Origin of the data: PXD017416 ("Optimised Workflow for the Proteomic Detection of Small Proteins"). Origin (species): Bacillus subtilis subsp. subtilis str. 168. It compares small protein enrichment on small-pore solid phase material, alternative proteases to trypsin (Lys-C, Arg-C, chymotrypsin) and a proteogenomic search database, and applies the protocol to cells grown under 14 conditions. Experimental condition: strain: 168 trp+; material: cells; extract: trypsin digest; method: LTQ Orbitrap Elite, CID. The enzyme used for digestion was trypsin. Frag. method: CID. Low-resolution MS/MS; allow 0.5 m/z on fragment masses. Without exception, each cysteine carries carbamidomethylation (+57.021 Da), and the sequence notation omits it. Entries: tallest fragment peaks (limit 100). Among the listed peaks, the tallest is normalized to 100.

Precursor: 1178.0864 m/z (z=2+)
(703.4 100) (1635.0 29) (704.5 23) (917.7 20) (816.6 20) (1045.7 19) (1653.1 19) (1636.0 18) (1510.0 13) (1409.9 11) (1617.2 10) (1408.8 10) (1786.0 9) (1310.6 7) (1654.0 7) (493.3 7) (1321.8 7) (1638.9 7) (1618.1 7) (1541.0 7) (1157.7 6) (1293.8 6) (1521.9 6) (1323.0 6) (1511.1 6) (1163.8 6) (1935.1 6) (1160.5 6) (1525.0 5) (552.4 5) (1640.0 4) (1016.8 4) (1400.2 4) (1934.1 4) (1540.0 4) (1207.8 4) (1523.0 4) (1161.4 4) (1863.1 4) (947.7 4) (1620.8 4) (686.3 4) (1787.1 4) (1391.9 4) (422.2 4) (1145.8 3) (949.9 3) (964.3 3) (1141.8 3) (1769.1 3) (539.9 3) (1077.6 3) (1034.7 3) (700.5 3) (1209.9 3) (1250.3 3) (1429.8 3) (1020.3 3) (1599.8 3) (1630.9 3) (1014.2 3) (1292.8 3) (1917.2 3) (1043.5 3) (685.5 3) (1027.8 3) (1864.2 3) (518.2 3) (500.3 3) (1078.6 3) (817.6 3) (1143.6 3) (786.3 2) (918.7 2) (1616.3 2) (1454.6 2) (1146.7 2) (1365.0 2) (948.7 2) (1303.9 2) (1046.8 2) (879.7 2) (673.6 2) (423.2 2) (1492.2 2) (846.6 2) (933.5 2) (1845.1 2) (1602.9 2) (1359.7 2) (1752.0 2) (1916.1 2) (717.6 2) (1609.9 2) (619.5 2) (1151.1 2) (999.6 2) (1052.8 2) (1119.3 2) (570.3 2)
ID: SIQQIFETSFEQTLPIASCR
How sure: 99%
Other contenders: none found
Molecular formula: C103H163N27O34S
Calculated mass: 2354.1576 Da
Mass error: +0.3 ppm
Intensity explained: 70%
From protein: Uncharacterized protein YugE (yugE, O05234)
Location: 50-69
Residues whose order the peaks leave open: S1-Q3, Q4-I5, F10-E11, P15-I16, S18-R20
Fragment annotation: 422.2: y3+ +SCR, 493.3: y4+ +A, 703.4: y6+ +PI, 816.6: y7+ +L, 917.7: y8+ +T, 1045.7: y9+ +Q, 1321.8: y11+ +FE, 1408.8: y12+ +S, 1510.0: y13+ +T, 1638.9: y14+ +E, 1786.0: y15+ +F, 1014.2: y17++ +QI, 846.6: b7+, 947.7: b8+ +T, 1034.7: b9+ +S, 1540.0: b13+, 1653.1: b14+ +L, 1863.1: b16+ +PI, 1934.1: b17+ +A, 685.5: y6-H2O+, 1157.7: y10-NH3+, 1391.9: y12-NH3+, 1769.1: y15-NH3+, 552.4: b5-H2O+, 700.5: b6-NH3+, 1016.8: b9-H2O+, 1163.8: b10-H2O+, 1292.8: b11-H2O+, 1293.8: b11-NH3+, 1521.9: b13-H2O+, 1635.0: b14-H2O+, 1845.1: b16-H2O+, 1916.1: b17-H2O+, 704.5: y6+ isotope, 817.6: y7+ isotope, 918.7: y8+ isotope, 948.7: b8+ isotope, 1046.8: y9+ isotope, 1323.0: y11+ isotope, 1511.1: y13+ isotope, 1636.0: b14-H2O+ isotope, 1640.0: y14+ isotope, 1654.0: b14+ isotope, 1787.1: y15+ isotope, 1864.2: b16+ isotope, 1935.1: b17+ isotope